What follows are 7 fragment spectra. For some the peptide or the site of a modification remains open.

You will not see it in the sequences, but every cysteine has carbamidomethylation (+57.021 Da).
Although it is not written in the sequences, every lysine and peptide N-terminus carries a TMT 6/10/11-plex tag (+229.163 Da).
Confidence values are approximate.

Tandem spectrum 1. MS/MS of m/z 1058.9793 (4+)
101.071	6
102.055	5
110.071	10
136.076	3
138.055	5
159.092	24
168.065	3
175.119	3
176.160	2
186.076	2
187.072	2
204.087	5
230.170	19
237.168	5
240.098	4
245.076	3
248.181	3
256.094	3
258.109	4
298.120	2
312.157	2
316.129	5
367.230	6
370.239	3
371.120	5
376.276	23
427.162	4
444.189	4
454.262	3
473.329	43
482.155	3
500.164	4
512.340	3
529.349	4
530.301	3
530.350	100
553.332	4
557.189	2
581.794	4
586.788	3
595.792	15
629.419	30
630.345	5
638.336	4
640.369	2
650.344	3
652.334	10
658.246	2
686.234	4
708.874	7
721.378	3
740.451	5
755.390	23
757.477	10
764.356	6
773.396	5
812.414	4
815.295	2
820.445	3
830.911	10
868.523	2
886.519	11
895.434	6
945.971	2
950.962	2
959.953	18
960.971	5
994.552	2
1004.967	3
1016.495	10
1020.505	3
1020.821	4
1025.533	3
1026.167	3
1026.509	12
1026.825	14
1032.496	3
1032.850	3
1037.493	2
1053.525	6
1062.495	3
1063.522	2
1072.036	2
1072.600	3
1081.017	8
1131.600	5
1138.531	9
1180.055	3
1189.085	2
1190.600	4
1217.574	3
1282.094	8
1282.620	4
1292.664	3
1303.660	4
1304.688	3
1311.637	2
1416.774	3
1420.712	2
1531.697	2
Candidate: HSVSN(+0.98)GPGS(+79.97)HLIEDEELEDTGEGSEDEWEQVGPK via the M+1 peak (prob. 0.90)
Formula: C170[13C]8H270N43[15N]2O72P | Monoisotopic mass: 4230.8796 Da
Fragment assignments:
  101.07 imm(Q)
  102.06 imm(E)
  110.07 imm(H)
  159.09 imm(W)
  187.07 GE internal
  230.17 intact tag
  237.17 y2^2
  240.10 EQ-18 internal
  245.08 ED internal
  258.11 EQ internal
  298.12 EW-18 internal
  316.13 EW internal
  367.23 b1
  376.28 y1
  444.19 WEQ internal
  454.26 b2
  473.33 y2
  512.34 y3-18
  530.35 y3
  553.33 b3
  586.79 b10-98^2
  629.42 y4
  640.37 b4
  740.45 y5-17
  755.39 b5
  757.48 y5
  812.41 b6
  886.52 y6
  1072.60 y7
  1180.06 b20-98^2

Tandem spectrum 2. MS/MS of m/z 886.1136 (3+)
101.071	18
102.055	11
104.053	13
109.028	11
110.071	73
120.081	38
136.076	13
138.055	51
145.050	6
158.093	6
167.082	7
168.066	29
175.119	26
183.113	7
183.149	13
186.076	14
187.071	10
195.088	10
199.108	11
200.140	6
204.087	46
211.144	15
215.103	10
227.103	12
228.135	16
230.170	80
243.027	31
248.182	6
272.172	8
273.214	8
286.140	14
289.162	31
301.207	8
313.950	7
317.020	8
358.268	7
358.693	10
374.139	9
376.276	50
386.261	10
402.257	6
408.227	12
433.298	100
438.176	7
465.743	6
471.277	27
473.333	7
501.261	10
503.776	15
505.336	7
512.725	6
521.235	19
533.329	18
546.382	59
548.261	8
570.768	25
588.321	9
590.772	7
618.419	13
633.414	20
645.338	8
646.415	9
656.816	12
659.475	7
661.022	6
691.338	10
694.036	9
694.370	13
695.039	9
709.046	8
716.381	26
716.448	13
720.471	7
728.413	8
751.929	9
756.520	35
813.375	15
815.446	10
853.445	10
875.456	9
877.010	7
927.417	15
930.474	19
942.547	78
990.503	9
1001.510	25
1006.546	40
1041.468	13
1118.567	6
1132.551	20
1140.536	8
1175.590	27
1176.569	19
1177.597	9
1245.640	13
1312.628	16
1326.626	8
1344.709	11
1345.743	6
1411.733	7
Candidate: GTAEGAVDAMLVHGQDAITVSN(+0.98)GGR (prob. 0.95)
Formula: C107[13C]4H183N32[15N]O40S | Monoisotopic mass: 2655.3125 Da
Fragment assignments:
  101.07 imm(Q)
  102.06 imm(E)
  104.05 imm(M)
  110.07 imm(H)
  158.09 y1-17
  175.12 y1
  228.14 GAV internal
  230.17 intact tag
  286.14 AVD internal
  289.16 y3
  438.18 HGQD internal
  588.32 b4
  645.34 b5
  656.82 y13^2
  691.34 y7
  716.38 b6
  815.45 b7
  875.46 y9
  930.47 b8
  1001.51 b9
  1118.57 b21-17^2
  1132.55 b10
  1175.59 b22-18^2
  1176.57 y24-18^2
  1245.64 b11
  1312.63 y13
  1344.71 b12

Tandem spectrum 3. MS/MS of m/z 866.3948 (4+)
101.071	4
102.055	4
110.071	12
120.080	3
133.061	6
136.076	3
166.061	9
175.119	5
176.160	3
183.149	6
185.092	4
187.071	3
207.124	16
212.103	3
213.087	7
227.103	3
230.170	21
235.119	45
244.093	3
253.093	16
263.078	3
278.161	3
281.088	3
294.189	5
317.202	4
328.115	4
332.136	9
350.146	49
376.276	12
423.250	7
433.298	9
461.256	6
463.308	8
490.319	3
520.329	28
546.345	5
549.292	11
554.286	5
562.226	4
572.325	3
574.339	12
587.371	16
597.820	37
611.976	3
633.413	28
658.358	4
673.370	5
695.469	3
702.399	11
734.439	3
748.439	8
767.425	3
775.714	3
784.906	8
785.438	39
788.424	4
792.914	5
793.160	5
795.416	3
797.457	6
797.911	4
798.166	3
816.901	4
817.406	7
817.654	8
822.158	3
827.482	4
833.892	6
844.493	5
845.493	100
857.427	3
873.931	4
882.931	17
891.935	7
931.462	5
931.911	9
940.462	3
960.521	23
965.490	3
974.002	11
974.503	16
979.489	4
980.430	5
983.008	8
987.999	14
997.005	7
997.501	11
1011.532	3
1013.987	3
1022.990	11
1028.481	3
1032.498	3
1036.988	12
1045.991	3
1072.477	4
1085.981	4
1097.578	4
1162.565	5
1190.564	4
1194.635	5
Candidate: SSGLQT(+79.97)PECLS(+79.97)REGS(+79.97)PIPHDPDLGSK (prob. 0.98)
Formula: C131[13C]8H229N36[15N]2O56P3S | Monoisotopic mass: 3461.5382 Da
Fragment assignments:
  101.07 imm(Q)
  102.06 imm(E)
  110.07 imm(H)
  230.17 intact tag
  317.20 b1
  328.12 DPD internal
  350.15 PHD internal
  376.28 y1
  423.25 y6^2
  461.26 b3
  463.31 y2
  520.33 y3
  546.35 a4
  549.29 y8^2
  562.23 PHDPD internal
  574.34 b4
  597.82 y9^2
  633.41 y4
  702.40 b5
  748.44 y5
  785.44 b6-98
  827.48 y6-18
  845.49 y6
  960.52 y7
  1011.53 b8-98
  1085.98 b17-98^2
  1097.58 y8
  1194.64 y9

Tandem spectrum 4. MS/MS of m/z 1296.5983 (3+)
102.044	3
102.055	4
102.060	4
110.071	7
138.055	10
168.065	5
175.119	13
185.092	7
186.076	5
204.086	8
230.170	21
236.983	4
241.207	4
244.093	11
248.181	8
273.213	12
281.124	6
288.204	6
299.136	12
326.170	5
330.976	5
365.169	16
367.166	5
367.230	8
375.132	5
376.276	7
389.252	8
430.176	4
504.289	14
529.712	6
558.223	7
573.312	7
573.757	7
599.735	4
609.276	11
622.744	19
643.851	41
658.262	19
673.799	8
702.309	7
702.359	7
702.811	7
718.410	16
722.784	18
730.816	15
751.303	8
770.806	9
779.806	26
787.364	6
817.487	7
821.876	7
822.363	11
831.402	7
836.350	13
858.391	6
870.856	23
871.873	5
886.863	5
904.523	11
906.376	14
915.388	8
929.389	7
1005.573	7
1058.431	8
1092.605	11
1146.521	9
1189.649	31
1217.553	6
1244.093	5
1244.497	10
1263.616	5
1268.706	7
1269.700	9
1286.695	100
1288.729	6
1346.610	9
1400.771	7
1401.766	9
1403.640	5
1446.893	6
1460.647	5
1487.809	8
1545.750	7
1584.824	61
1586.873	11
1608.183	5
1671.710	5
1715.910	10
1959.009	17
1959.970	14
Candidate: HHS(+79.97)EEEGEAEGGLSAVGGEMPSNPPSTSVSLETLR via the M+1 peak (prob. 0.75); or HHS(+79.97)EEEGEAEGGLSAVGGEMPSN(+0.98)PPSTSVSLETLR (prob. 0.20)
Either deamidation, or the instrument picked a heavier isotope.
Fragment assignments for the leading candidate:
  102.06 imm(E)
  110.07 imm(H)
  175.12 y1
  185.09 PS internal
  230.17 intact tag
  244.09 EGG internal
  281.12 PSN-18 internal
  288.20 y2
  299.14 PSN internal
  367.23 b1
  375.13 GGEM internal
  389.25 y3
  430.18 MPSN internal
  504.29 b2
  529.71 b6^2
  558.22 b7^2
  573.31 b3-98
  573.76 b8-98^2
  609.28 b9-98^2
  622.74 b8^2
  643.85 y12^2
  658.26 b9^2
  673.80 b10-98^2
  702.31 b11-98^2
  702.36 b4-98
  702.81 b11-98^2+i
  718.41 y6
  722.78 b10^2
  730.82 b12-98^2
  751.30 b11^2
  770.81 b12-18^2
  779.81 b12^2
  787.36 b13-98^2
  817.49 y7
  831.40 b5-98
  836.35 b13^2
  870.86 b14-18^2
  904.52 y8
  906.38 b15-18^2
  915.39 b15^2
  929.39 b5
  1005.57 y9
  1058.43 b6
  1092.61 y10
  1146.52 b8-98
  1189.65 y11
  1217.55 b9-98
  1244.50 b8
  1263.62 parent-98^3
  1268.71 y12-18
  1269.70 y12-18+i
  1286.70 y12
  1460.65 b12-98
  1584.82 y15
  1671.71 b13

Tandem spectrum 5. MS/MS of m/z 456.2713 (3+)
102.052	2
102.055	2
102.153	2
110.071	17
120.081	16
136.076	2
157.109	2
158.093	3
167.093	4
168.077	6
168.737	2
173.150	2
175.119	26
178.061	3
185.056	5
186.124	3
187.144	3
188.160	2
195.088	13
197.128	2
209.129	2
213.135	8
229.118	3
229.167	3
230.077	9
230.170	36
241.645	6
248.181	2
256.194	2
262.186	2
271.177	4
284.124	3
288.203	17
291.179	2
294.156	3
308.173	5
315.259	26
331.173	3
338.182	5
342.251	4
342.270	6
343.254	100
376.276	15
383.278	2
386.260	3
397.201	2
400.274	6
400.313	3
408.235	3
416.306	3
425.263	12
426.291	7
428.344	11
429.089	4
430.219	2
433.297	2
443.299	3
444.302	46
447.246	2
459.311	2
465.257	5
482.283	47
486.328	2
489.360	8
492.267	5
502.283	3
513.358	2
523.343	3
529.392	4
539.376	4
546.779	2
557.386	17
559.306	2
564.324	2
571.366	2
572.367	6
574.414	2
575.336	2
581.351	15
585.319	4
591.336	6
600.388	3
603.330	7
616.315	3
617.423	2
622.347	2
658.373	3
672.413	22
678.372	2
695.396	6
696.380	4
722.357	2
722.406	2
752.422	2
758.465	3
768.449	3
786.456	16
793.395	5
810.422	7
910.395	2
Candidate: ITLN(+0.98)NVGHLR (prob. 0.95); or ITLNN(+0.98)VGHLR (prob. 0.05)
The fragments leave the site open.
Formula: C57[13C]4H104N17[15N]O17 | Monoisotopic mass: 1365.7931 Da
Fragment assignments for the leading candidate:
  110.07 imm(H)
  157.11 y1-18
  158.09 y1-17
  167.09 GH-28 internal
  175.12 y1
  195.09 GH internal
  213.14 y3^2
  229.12 LN(+0.98) internal
  230.08 N(+0.98)N internal
  230.17 intact tag
  241.65 y4^2
  271.18 y2-17
  288.20 y2
  291.18 y5^2
  294.16 VGH internal
  308.17 GHL internal
  315.26 a1
  343.25 b1
  397.20 y7-17^2
  408.24 y3-17
  416.31 a2
  425.26 y3
  426.29 b2-18
  444.30 b2
  465.26 y4-17
  482.28 y4
  529.39 a3
  539.38 b3-18
  557.39 b3
  564.32 y5-17
  581.35 y5
  672.41 b4
  678.37 y6-17
  695.40 y6
  758.47 a5
  768.45 b5-18
  786.46 b5
  793.40 y7-17
  810.42 y7

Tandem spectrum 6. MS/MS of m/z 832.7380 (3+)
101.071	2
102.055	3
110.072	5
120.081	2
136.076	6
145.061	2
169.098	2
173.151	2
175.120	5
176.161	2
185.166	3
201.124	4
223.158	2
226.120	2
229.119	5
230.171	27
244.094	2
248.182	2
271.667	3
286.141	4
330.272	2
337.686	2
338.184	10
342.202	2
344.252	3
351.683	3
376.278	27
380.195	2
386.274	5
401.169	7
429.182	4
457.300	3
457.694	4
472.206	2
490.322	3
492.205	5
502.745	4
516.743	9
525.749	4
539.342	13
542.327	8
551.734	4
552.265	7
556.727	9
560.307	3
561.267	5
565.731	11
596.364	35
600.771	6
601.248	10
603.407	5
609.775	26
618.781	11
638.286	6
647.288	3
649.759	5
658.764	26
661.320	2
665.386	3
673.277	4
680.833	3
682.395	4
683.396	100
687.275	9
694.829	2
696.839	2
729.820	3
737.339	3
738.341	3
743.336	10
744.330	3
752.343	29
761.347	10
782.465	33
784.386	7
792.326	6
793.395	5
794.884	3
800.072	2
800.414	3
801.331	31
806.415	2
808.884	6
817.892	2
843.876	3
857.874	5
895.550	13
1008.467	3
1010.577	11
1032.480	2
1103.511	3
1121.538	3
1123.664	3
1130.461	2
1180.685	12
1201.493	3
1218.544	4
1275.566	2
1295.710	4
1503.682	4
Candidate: RS(+79.97)SCGGSEAN(+0.98)GLDLVSGYK (prob. 0.90)
Formula: C95[13C]8H169N26[15N]2O39PS | Monoisotopic mass: 2495.1769 Da
Fragment assignments:
  102.06 imm(E)
  136.08 imm(Y)
  145.06 GS internal
  201.12 LD-28 internal
  229.12 LD internal
  230.17 intact tag
  244.09 AN(+0.98)G internal
  271.67 b3-98^2
  286.14 N(+0.98)GL internal
  342.20 y4^2
  351.68 b4-98^2
  376.28 y1
  380.20 b5-98^2
  386.27 b1
  401.17 N(+0.98)GLD internal
  429.18 b5^2
  457.69 b6^2
  492.21 b7-18^2
  516.74 b8-98^2
  539.34 y2
  542.33 b3-98
  552.27 b9-98^2
  556.73 b8-18^2
  565.73 b8^2
  596.36 y3
  601.25 b9^2
  609.78 b10-98^2
  638.29 b11-98^2
  649.76 b10-18^2
  658.76 b10^2
  665.39 y4-18
  683.40 y4
  687.28 b11^2
  694.83 b12-98^2
  752.34 b13-98^2
  782.47 y5
  792.33 b13-18^2
  800.07 parent-98^3
  801.33 b13^2
  808.88 b14-98^2
  857.87 b14^2
  895.55 y6
  1010.58 y7
  1032.48 b8-98
  1103.51 b9-98
  1123.66 y8
  1130.46 b8
  1180.69 y9
  1201.49 b9
  1218.54 b10-98
  1275.57 b11-98
  1295.71 y10
  1503.68 b13-98

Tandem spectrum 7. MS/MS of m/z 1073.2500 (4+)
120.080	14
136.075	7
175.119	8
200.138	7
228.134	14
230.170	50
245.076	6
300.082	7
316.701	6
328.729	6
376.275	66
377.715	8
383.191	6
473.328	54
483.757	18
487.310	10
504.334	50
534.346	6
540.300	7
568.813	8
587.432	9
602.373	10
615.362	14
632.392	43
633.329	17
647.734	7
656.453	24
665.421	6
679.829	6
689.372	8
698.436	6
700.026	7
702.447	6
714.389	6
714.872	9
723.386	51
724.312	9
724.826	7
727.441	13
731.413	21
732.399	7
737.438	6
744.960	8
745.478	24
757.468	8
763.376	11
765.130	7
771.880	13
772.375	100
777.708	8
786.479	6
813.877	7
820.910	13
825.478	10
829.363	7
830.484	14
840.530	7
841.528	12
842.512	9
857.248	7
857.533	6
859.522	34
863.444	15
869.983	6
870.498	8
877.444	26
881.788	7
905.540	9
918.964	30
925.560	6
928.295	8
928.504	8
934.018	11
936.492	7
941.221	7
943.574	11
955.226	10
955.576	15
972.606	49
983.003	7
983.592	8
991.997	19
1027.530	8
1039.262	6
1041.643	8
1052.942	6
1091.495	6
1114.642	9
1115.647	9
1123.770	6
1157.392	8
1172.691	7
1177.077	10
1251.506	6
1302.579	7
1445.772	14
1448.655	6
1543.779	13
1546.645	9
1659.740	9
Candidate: KS(+79.97)PDLGEYDPLT(+79.97)QADS(+79.97)DESEDDLVLNLQQK (prob. 0.35); or KS(+79.97)PDLGEYDPLTQADS(+79.97)DES(+79.97)EDDLVLNLQQK (prob. 0.35); or KS(+79.97)PDLGEYDPLT(+79.97)QADSDES(+79.97)EDDLVLNLQQK (prob. 0.25)
The fragments leave the site open.
Fragment assignments for the leading candidate:
  136.08 imm(Y)
  200.14 LN-28 internal
  228.13 LN internal
  230.17 intact tag
  245.08 DE internal
  316.70 y3^2
  328.73 b2-98^2
  376.28 y1
  377.72 b2^2
  383.19 PDLG internal
  483.76 b4^2
  487.31 y2-17
  504.33 y2
  540.30 b5^2
  568.81 b6^2
  587.43 b1
  615.36 y3-17
  632.39 y3
  633.33 b7^2
  656.45 b2-98
  714.87 b8^2
  723.39 b9-98^2
  745.48 y4
  763.38 b9-18^2
  772.38 b9^2
  820.91 b10^2
  859.52 y5
  877.44 b11^2
  918.96 b12-98^2
  955.58 y6-17
  972.61 y6
  983.00 b13-98^2
  1445.77 b9-98

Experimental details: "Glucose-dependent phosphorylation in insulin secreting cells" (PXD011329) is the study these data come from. Sample: Rattus norvegicus. Peptides were generated by digestion with trypsin. Mass spectrometer used: LTQ Orbitrap Elite.